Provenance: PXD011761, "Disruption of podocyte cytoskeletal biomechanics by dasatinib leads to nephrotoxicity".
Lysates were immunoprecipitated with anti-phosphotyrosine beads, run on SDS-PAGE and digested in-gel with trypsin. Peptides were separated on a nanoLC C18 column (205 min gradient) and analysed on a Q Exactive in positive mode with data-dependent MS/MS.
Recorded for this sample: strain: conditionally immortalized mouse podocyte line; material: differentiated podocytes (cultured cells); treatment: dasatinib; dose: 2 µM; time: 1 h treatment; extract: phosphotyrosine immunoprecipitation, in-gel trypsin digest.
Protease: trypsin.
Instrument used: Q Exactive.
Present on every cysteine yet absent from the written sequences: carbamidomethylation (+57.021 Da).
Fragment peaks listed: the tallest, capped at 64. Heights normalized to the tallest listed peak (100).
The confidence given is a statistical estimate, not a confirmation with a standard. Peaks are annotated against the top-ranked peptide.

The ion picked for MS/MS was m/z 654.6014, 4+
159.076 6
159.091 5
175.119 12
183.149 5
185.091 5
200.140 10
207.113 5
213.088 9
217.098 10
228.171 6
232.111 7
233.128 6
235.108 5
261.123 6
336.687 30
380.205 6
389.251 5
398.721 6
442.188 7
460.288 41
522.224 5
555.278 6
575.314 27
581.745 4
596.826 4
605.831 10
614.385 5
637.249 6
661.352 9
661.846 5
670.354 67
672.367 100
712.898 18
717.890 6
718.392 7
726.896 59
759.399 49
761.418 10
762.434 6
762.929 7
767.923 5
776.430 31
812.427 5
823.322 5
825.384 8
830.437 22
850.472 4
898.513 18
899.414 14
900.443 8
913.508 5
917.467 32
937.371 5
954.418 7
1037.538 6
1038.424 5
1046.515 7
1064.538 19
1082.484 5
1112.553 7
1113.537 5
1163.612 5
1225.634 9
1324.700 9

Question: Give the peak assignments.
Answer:
mz,ion
175.119,y1
389.251,y3
460.288,y4
575.314,y5
672.367,y6
336.687,y6++
759.399,y7
380.205,y7++
830.437,y8
917.467,y9
1064.538,y10
1163.612,y11
228.171,b2
614.385,b6
898.513,b8
605.831,b11++
670.354,b12++
726.896,b13++
776.430,b14++
812.427,y8-H2O
900.443,y9-NH3
596.826,b11-H2O++
661.352,b12-H2O++
661.846,b12-NH3++
717.890,b13-H2O++
767.923,b14-NH3++
159.076,int(SA)
185.091,int(PS)
207.113,int(FS-CO)
213.088,int(PD)
217.098,int(FS-H2O)
235.108,int(FS)
555.278,int(PSQEL)
718.392,b13-H2O++ isotope

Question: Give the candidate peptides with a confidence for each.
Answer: KVTSVVFHPSQELVFSASPDATIR (near certain, 99%)